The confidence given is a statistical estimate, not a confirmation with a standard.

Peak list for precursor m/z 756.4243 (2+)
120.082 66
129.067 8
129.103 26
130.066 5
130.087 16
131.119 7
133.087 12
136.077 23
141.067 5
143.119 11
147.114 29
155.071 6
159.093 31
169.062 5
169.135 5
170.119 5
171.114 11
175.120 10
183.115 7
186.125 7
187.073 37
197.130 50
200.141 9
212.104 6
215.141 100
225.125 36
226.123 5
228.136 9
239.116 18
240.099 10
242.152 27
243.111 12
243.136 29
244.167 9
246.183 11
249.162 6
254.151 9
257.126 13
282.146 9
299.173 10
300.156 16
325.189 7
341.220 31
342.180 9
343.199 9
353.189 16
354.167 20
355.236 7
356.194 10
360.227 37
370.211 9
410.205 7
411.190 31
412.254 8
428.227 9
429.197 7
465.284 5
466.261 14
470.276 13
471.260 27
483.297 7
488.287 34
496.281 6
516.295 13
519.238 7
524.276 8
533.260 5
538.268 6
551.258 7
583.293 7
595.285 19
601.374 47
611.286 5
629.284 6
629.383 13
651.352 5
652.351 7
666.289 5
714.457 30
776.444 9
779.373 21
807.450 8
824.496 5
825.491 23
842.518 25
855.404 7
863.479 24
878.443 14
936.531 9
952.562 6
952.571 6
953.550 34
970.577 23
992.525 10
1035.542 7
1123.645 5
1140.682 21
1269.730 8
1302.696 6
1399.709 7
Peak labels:
y1 +K	147.114
y2 +V	246.183
y3 +N	360.227
y4 +Q	488.287
y5 +L	601.374
y6 +L	714.457
y7 +Q	842.518
y8 +Q	970.577
y10 +GL	1140.682
y11 +E	1269.730
b2 +EL	243.136
y1-H2O	129.103
y1-NH3	130.087
y3-NH3	343.199
y4-H2O	470.276
y4-NH3	471.260
y7-NH3	825.491
y8-NH3	953.550
b2-H2O	225.125
b3-H2O	354.167
b4-H2O	411.190
b5-H2O	524.276
a2	215.141
int(GL-CO)	143.119
int(EG-H2O)	169.062
int(GL)	171.114
int(EG)	187.073
int(LQ)	242.152
int(QN)	243.111
int(QQ)	257.126
int(LEG-H2O)	282.146
int(GLQ)	299.173
int(LEG)	300.156
int(QNV)	342.180
int(QLL)	355.236
int(LQN)	356.194
int(LQQ)	370.211
int(LQQL)	483.297
Best match: ELEGLQQLLQNVK
ID confidence: high
Other possibilities: none found
Molecular formula: C66H114N18O22
Mass error: -1.0 ppm
Share of listed intensity explained: 55%
Cleavages seen: 10 of 12
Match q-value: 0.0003
Protein match: Golgin subfamily A member 3 (GOLGA3, Q08378)
Location: 1317-1329
Organism: Homo sapiens
Stretches of unproven order: E1-L2, G4-L5

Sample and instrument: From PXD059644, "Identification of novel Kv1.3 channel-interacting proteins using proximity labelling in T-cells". Sample species: Homo sapiens. Sample conditions: strain: Jurkat clone E6-1; material: cells; medium: RPMI-1640 with 10% FBS. Protease: trypsin. Acquired on Q Exactive. Multiply charged fragments may be listed at their singly charged m/z, since the data were charge-deconvoluted.